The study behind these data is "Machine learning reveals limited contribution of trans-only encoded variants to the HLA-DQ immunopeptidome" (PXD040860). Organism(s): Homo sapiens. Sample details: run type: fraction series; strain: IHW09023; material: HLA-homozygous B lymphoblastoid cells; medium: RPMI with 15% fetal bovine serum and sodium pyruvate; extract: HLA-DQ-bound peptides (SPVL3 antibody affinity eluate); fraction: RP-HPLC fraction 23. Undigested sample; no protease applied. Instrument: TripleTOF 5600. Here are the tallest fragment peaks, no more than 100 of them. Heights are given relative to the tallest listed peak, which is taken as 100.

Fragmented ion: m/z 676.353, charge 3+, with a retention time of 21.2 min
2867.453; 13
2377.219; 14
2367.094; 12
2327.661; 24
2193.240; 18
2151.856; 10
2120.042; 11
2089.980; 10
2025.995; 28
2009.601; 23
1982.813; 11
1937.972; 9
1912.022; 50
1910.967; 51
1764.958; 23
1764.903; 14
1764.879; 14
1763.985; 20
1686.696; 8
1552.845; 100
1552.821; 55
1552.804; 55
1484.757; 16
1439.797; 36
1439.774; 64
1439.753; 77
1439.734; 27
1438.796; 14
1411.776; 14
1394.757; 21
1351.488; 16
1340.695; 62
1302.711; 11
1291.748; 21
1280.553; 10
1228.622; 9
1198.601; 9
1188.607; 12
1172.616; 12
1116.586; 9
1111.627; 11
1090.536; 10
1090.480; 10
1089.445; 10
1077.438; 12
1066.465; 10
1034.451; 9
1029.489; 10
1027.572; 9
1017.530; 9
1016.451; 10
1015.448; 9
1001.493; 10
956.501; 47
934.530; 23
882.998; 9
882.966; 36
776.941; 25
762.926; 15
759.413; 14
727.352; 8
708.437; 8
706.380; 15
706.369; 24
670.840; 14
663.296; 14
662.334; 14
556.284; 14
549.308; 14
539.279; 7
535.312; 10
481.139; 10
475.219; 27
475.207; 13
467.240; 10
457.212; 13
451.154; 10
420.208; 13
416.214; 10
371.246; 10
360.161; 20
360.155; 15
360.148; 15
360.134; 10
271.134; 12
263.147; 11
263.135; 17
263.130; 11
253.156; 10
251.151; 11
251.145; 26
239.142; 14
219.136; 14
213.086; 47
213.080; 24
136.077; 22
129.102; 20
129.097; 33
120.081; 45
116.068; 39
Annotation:
mz,ion
116.068,y1 +P
263.135,y2 +F
475.219,y4 +PD
251.151,b2 +LH
934.530,b8
549.308,b9^2 +Y
1340.695,b11 +EN
670.840,b11^2
1439.734,b12 +V
1552.821,b13 +I
776.941,b13^2
1764.903,b15 +PD
882.966,b15^2
1912.022,b16 +F
956.501,b16^2
360.155,y3-H2O
457.212,y4-H2O
662.334,b11-NH3^2
120.081,immonium F
136.077,immonium Y
Ranked matches:
* LHKRQVGDYENVIPDFP | very high
Mods: none
Calculated monoisotopic mass: 2026.0272 Da
Intensity explained: 29%
Protein's organism: Homo sapiens
Precursor neutral mass: 2026.037 Da
Residues whose order the peaks leave open: L1-H2, K3-D8, E10-N11, P14-D15